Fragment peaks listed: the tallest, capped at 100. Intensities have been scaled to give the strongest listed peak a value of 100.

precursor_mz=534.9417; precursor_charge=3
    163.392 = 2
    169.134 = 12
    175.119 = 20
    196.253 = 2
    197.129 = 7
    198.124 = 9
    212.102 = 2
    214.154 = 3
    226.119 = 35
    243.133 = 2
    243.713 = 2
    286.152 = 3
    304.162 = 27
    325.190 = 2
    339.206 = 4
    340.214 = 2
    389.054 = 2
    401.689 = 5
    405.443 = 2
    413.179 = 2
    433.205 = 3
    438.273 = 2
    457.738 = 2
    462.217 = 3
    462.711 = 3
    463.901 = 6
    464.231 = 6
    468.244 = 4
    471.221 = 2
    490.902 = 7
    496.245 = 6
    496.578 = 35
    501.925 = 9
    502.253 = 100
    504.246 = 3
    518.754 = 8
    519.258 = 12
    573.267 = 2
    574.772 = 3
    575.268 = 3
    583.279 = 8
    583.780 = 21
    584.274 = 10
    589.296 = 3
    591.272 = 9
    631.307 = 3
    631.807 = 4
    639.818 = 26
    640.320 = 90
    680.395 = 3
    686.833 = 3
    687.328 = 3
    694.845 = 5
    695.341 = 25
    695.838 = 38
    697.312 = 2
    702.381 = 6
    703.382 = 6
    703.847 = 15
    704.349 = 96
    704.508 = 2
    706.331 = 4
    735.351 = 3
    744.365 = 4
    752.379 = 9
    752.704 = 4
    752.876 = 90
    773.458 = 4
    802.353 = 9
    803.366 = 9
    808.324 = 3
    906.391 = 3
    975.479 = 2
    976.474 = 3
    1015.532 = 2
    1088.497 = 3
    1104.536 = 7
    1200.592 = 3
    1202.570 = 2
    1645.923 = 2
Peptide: VPQLEIVPNSAEER, carrying a sodium ion in place of a proton (+21.982 Da) at an undetermined site (0.90)
Protein: Alpha-S1-casein (CSN1S1, P02662)
Location: 121-134
Taxon: Bos taurus
Marked peaks: 175.119 = y1+; 304.162 = y2+; 433.205 = y3+; 504.246 = y4+; 591.272 = y5+; 401.689 = y7++; 583.279 = y10++; 639.818 = y11++; 703.847 = y12++; 752.379 = y13++; 197.129 = b2+; 325.190 = b3+; 438.273 = b4+; 589.296 = b5+; 702.381 = b6+; 286.152 = y2-H2O+; 573.267 = y5-H2O+; 574.772 = y10-NH3++; 631.307 = y11-NH3++; 694.845 = y12-H2O++; 695.341 = y12-NH3++; 169.134 = a2+; 339.206 = int(PQL); 575.268 = y10-NH3++ iso1; 631.807 = y11-NH3++ iso1; 695.838 = y12-NH3++ iso1

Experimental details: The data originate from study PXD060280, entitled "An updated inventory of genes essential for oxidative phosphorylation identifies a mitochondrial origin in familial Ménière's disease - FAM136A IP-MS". Taxon: Homo sapiens. The study builds an inventory of genes needed for oxidative phosphorylation and focuses on FAM136A, a gene linked to familial Ménière's disease, which supports inter-membrane space protein homeostasis. This dataset is an immunoprecipitation-mass spectrometry experiment in K562 cells that compares FAM136A pull-downs with GFP control pull-downs to find FAM136A interactors. Protease: trypsin. Fragmentation was carried out by HCD, with Orbitrap Exploris 480 as the instrument.